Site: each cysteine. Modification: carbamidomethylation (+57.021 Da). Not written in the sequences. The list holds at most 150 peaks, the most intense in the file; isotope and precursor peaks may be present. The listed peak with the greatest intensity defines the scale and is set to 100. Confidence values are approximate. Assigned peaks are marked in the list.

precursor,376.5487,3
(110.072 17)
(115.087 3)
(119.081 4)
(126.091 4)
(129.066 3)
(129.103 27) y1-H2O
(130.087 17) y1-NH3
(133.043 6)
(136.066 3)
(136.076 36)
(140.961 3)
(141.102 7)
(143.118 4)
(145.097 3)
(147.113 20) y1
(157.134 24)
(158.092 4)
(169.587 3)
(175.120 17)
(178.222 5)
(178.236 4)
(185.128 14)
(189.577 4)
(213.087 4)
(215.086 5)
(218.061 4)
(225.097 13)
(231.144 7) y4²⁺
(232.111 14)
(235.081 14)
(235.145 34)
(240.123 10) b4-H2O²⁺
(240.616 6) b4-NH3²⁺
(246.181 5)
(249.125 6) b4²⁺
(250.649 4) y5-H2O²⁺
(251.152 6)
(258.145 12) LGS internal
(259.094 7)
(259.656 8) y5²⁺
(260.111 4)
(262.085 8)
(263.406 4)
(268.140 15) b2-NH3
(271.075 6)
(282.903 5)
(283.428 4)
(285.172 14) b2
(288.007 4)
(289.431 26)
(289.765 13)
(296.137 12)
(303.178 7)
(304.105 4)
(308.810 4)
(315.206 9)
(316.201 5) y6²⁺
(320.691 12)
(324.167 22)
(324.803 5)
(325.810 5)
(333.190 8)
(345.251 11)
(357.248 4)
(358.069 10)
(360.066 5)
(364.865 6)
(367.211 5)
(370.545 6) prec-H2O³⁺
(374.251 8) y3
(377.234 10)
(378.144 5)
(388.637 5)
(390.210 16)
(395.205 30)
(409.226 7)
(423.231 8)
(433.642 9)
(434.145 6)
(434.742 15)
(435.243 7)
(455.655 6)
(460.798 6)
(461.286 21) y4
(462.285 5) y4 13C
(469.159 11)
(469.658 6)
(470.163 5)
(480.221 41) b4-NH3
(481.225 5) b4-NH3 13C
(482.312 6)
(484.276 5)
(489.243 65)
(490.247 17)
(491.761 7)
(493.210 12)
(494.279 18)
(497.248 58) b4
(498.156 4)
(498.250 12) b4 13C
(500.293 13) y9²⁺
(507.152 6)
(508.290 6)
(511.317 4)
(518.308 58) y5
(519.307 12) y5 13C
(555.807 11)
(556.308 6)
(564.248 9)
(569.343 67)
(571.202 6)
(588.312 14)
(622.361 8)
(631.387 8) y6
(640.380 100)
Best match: QRPDLGSARK
ID confidence: secure
Modified residues: none
Elemental formula: C46H82N18O15
Theoretical neutral mass: 1126.6207 Da
Matched intensity: 28%
Bonds covered: 7 of 9
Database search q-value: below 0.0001
Measured neutral mass: 1126.624 Da
Order not shown by the fragments: P3-D4, A8-R9
Likely also present: IASHVVK, 2+, precursor 377.24. Ions: 185.128 -> b2, 246.181 -> y2, 345.251 -> y3, 482.312 -> y4, 508.290 -> b5, 569.343 -> y5, 640.380 -> y6

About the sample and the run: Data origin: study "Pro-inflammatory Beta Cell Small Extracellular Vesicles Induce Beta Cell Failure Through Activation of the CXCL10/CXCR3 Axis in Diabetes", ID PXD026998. The specimen is from Mus musculus. Experimental condition: strain: MIN6; material: small extracellular vesicles from beta cells; treatment: pro-inflammatory cytokines. Digestion of the proteins employed trypsin. Recorded with HCD fragmentation (instrument: Orbitrap Fusion Lumos).